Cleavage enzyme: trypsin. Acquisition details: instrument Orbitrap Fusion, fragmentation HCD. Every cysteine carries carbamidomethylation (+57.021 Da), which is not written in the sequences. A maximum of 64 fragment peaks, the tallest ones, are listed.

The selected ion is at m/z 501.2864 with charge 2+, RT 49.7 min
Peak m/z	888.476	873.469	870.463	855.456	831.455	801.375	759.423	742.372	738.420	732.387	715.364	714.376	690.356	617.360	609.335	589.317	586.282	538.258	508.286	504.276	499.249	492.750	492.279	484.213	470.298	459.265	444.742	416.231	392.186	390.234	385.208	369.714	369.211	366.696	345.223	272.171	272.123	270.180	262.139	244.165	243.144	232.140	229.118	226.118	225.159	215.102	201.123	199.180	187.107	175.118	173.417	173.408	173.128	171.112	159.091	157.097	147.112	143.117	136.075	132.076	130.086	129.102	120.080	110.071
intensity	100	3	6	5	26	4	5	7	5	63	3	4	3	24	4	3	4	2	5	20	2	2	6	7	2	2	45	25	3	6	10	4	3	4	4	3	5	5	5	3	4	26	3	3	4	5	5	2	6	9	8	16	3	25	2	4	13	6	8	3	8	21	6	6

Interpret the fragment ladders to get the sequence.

At charge 2+, a precursor m/z of 501.2864 gives a neutral mass of 1000.558 Da.

Starting from water plus a proton (19.018), the y series reads from the C-terminus:
y1 147.112: +128.094 = K
y2 262.139: +115.027 = D
y3 390.234: +128.095 = K
y4 504.276: +114.042 = N
y5 617.360: +113.084 = L/I
y6 732.387: +115.027 = D
y7 831.455: +99.068 = V
y8 888.476: +57.021 = G
From the final y ion to the full peptide (MH+): 113.09 = L/I

b series (read from the N-terminus; start 1.007, a proton):
b2 171.112: +170.105 = a gap, perhaps A + V, or G + L/I
b3 270.180: +99.068 = V
b4 385.208: +115.028 = D
b(n) 855.456: +470.248 = an open gap
Step from the last b ion to MH+ less water: 128.10 = K

We match the spectrum to IGVDINKDK, calculated mass 1000.555 Da. Caveat: nothing in these steps tells L from I.

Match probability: 0.99
Assigned peaks: y8 at 888.476, y6 at 732.387, y8^2 at 444.742, y7 at 831.455, b2 at 171.112, y7^2 at 416.231, y5 at 617.360, y1-H2O at 129.102, y4 at 504.276, y1 at 147.112, b4 at 385.208, y1-NH3 at 130.086, a2 at 143.117, prec-H2O^2 at 492.279, y3 at 390.234, y8-H2O at 870.463, VD-CO internal at 187.107, b8 at 855.456, GVD internal at 272.123, b3 at 270.180, VD internal at 215.102, DI-CO internal at 201.123, y2 at 262.139, NK internal at 243.144, GV internal at 157.097, y6^2 at 366.696, y6-H2O at 714.376, y6-NH3 at 715.364, DI internal at 229.118